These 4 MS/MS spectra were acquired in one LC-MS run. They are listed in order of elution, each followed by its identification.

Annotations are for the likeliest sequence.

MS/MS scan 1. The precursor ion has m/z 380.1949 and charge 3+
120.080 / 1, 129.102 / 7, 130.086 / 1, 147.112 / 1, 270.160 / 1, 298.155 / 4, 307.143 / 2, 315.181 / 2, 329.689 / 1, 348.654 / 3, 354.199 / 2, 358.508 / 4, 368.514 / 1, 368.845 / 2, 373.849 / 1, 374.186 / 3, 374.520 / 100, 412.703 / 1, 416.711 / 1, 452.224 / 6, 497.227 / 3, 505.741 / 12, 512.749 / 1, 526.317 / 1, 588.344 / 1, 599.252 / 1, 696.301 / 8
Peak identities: y1 147.11 | y2 307.14 | y4 599.25 | y5 696.30 | y5++ 348.65 | y6++ 412.70 | y7++ 505.74 | b2 315.18 | y1-H2O 129.10 | y1-NH3 130.09 | y7-NH3++ 497.23 | b2-NH3 298.16 | precursor-NH3+++ 374.52
Interpretation: KWKPYEC[+57.0215]K
Confidence: 0.99
Modifications: carbamidomethylation on C7
Precursor mass error: -1.1 ppm

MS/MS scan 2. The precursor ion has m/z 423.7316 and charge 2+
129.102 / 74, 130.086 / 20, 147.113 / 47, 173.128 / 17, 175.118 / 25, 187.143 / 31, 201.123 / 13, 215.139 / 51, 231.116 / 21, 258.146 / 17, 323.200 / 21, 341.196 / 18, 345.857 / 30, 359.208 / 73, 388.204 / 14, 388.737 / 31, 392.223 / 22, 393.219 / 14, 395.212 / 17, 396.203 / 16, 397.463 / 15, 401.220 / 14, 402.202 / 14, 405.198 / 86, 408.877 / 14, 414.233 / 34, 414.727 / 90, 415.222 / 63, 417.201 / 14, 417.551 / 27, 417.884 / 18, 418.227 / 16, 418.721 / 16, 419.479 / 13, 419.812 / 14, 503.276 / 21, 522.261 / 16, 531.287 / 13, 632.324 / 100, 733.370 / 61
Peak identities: y1 147.11 | y4 503.28 | y5 632.32 | y6 733.37 | b2 215.14 | y1-H2O 129.10 | y1-NH3 130.09 | y2-NH3 258.15 | a2 187.14 | precursor-H2O++ 414.73 | precursor-NH3++ 415.22
Interpretation: LTELDQK
Confidence: 0.95
Modifications: none
Precursor mass error: -0.9 ppm

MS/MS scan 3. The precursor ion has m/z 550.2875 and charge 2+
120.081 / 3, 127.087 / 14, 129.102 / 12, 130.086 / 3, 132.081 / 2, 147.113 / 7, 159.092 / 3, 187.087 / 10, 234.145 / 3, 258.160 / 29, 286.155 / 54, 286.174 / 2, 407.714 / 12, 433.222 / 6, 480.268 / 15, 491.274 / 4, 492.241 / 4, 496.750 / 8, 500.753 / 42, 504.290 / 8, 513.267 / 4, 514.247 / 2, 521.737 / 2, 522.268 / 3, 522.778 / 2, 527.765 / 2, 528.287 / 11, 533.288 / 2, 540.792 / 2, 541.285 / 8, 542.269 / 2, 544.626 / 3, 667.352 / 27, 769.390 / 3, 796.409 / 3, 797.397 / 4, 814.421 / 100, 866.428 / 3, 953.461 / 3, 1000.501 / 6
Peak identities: y1 147.11 | y2 234.15 | y4 504.29 | y5 667.35 | y6 814.42 | y6++ 407.71 | y7 1000.50 | y7++ 500.75 | b2 286.16 | b3 433.22 | b6 866.43 | b7 953.46 | y1-H2O 129.10 | y1-NH3 130.09 | y6-H2O 796.41 | y6-NH3 797.40 | y7-NH3++ 492.24 | a2 258.16 | precursor-H2O++ 541.29 | imm F 120.08 | imm W 159.09
Interpretation: VWFYNRSK
Confidence: 0.99
Modifications: none
Precursor mass error: -0.6 ppm

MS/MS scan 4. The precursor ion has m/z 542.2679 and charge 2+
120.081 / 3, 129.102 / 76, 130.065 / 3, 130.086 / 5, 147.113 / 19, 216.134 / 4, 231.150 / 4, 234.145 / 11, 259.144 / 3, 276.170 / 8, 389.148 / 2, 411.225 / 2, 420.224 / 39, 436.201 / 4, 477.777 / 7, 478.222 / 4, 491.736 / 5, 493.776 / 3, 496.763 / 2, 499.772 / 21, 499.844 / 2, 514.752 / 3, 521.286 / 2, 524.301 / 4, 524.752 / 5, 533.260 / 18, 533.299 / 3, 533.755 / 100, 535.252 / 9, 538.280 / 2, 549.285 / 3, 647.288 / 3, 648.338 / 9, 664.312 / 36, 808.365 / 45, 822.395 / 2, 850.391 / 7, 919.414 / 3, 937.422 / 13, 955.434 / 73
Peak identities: y1 147.11 | y2 234.15 | y3 420.22 | y4 535.25 | y5 648.34 | y6 808.37 | y7 955.43 | y7++ 478.22 | b2 276.17 | b3 436.20 | b4 549.29 | b5 664.31 | b6 850.39 | b7 937.42 | y1-H2O 129.10 | y1-NH3 130.09 | y2-H2O 216.13 | b2-NH3 259.14 | b5-NH3 647.29 | b7-H2O 919.41 | a4 521.29 | a6 822.40 | precursor-H2O++ 533.26 | precursor-NH3++ 533.76 | int C[+57.0215]ID 389.15 | imm F 120.08
Interpretation: KFC[+57.0215]IDWSK
Confidence: 0.99
Modifications: carbamidomethylation on C3
Precursor mass error: -0.6 ppm

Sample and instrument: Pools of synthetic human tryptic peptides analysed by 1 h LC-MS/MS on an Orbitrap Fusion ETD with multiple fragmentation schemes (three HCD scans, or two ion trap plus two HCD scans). Recorded for this sample: run type: standard. Fragmentation technique: HCD. The sample consists of synthetic peptides.